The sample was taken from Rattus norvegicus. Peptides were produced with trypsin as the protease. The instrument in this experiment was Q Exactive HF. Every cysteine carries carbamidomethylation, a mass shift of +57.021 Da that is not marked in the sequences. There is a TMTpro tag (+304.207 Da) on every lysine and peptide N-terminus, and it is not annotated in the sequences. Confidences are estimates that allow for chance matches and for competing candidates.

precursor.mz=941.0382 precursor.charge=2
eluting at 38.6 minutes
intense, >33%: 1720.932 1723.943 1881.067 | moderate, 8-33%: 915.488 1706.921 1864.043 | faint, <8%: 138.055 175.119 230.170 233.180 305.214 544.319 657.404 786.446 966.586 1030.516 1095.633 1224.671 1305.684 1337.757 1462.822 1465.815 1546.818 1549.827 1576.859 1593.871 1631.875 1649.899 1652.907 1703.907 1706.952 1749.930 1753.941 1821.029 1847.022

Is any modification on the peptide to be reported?
No, there is none to report.

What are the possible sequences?
NKDEEIQQLR
P(correct): 0.99

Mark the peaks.
parent at 1881.067, y7 at 915.488, b3 at 966.586, y5 at 657.404, y1 at 175.119, y6 at 786.446, b7 at 1465.815, b8 at 1593.871, b5 at 1224.671, b8-NH3 at 1576.859, b6 at 1337.757, y8 at 1030.516, y9 at 1462.822, y4 at 544.319, b9 at 1706.952, tag ion at 305.214, b4 at 1095.633